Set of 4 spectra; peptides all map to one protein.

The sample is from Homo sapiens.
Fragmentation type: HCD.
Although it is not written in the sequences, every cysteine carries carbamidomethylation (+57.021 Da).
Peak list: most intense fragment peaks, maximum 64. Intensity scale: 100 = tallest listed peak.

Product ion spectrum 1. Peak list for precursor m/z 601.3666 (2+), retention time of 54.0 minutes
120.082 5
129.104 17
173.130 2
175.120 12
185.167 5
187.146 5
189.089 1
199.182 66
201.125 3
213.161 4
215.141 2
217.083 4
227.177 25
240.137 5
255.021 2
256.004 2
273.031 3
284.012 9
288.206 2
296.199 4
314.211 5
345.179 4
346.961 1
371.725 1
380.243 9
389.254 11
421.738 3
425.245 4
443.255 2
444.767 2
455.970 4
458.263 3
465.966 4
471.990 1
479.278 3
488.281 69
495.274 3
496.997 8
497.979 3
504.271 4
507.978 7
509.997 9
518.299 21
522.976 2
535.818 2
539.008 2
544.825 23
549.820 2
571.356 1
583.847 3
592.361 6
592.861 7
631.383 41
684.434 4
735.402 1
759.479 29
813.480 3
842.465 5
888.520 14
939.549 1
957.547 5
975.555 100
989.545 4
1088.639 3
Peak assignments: 175.12 (y1); 288.21 (y2); 389.25 (y3); 518.30 (y4); 631.38 (y5); 759.48 (y6); 380.24 (y6++); 888.52 (y7); 444.77 (y7++); 975.56 (y8); 488.28 (y8++); 1088.64 (y9); 544.83 (y9++); 227.18 (b2); 314.21 (b3); 443.26 (b4); 571.36 (b5); 684.43 (b6); 813.48 (b7); 957.55 (y8-H2O); 479.28 (y8-H2O++); 535.82 (y9-H2O++); 296.20 (b3-H2O); 425.25 (b4-H2O); 199.18 (a2); 592.36 (parent-H2O++); 173.13 (IS-CO internal); 187.15 (TL-CO internal); 189.09 (SE-CO internal); 201.13 (IS internal); 215.14 (TL internal); 217.08 (SE internal); 345.18 (SEK internal); 458.26 (ISEK internal); 592.86 (parent-H2O++ M+1)
Call: LISEKLETLR (0.99)

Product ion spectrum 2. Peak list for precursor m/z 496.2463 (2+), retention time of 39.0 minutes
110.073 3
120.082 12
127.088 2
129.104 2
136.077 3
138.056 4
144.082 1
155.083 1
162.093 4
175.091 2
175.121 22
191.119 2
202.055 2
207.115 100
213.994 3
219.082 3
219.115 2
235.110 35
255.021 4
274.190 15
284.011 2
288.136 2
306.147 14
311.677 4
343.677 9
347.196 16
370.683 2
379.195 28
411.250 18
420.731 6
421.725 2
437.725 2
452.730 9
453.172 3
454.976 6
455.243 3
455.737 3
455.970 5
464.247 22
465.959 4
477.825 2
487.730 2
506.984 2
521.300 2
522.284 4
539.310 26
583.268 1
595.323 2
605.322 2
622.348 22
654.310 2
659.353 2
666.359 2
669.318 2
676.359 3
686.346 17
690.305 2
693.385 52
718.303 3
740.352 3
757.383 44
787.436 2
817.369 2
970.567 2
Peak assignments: 175.12 (y1); 274.19 (y2); 411.25 (y3); 539.31 (y4); 686.35 (y5); 343.68 (y5++); 757.38 (y6); 379.20 (y6++); 452.73 (y7++); 235.11 (b2); 306.15 (b3); 718.30 (b6); 817.37 (b7); 521.30 (y4-H2O); 522.28 (y4-NH3); 622.35 (y5-CH4SO); 669.32 (y5-NH3); 311.68 (y5-CH4SO++); 693.39 (y6-CH4SO); 740.35 (y6-NH3); 347.20 (y6-CH4SO++); 370.68 (y6-NH3++); 420.73 (y7-CH4SO++); 288.14 (b3-H2O); 207.12 (a2); 690.31 (a6); 464.25 (parent-CH4SO++); 487.73 (parent-NH3++); 191.12 (FA-CO internal); 219.08 (AM[Oxidation] internal); 219.12 (FA internal); 110.07 (imm H); 120.08 (imm F)
Call: SFAM[Oxidation]QHVR (0.99)

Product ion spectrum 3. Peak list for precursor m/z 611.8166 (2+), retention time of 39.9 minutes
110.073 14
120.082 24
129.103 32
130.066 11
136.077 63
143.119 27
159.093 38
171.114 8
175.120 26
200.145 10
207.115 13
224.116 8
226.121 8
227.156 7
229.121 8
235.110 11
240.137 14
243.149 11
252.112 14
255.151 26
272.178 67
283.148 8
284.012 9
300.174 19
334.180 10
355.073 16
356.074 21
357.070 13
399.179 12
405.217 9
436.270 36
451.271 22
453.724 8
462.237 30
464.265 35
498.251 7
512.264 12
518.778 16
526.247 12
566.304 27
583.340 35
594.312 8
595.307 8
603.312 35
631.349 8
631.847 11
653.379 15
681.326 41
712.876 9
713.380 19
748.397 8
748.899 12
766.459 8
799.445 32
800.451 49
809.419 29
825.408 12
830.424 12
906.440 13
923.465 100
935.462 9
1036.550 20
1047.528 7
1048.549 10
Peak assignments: 175.12 (y1); 451.27 (y3); 566.30 (y4); 681.33 (y5); 809.42 (y6); 405.22 (y6++); 923.47 (y7); 462.24 (y7++); 1036.55 (y8); 518.78 (y8++); 300.17 (b2); 906.44 (y7-NH3); 453.72 (y7-NH3++); 272.18 (a2); 603.31 (parent-NH3++); 243.15 (NK internal); 136.08 (imm Y); 159.09 (imm W)
Call: WLNKDDYIR (0.99)

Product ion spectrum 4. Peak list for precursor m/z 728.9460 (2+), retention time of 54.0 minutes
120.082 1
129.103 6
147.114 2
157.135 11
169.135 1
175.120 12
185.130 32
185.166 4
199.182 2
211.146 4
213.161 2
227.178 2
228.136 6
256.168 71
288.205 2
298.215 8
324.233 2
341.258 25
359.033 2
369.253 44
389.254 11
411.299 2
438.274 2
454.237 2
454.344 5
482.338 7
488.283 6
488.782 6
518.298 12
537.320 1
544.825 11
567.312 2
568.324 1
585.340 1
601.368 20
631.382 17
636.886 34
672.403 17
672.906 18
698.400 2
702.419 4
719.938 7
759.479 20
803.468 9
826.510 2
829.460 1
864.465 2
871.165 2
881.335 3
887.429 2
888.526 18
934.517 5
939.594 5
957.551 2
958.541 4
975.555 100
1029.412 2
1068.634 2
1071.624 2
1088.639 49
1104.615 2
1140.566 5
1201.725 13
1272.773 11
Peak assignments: 175.12 (y1); 288.21 (y2); 389.25 (y3); 518.30 (y4); 631.38 (y5); 759.48 (y6); 888.53 (y7); 975.56 (y8); 488.28 (y8++); 1088.64 (y9); 544.83 (y9++); 1201.73 (y10); 601.37 (y10++); 1272.77 (y11); 636.89 (y11++); 672.40 (y12++); 185.13 (b2); 256.17 (b3); 369.25 (b4); 482.34 (b5); 826.51 (b8); 939.59 (b9); 1068.63 (b10); 957.55 (y8-H2O); 157.14 (a2); 341.26 (a4); 454.34 (a5); 719.94 (parent-H2O++); 199.18 (LI-CO internal); 227.18 (LI internal); 298.22 (ALI internal); 488.78 (y8++ M+1); 672.91 (y12++ M+1)
Call: IAALISEKLETLR (0.99)

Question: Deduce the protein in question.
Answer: DnaJ homolog subfamily C member 10 (DNAJC10, Q8IXB1).

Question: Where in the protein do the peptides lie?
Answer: WLNKDDYIR (4-12), SFAMQHVR (227-234), IAALISEKLETLR (771-783), LISEKLETLR (774-783).

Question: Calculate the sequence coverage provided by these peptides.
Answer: 4% of the protein: 30 of 793 residues.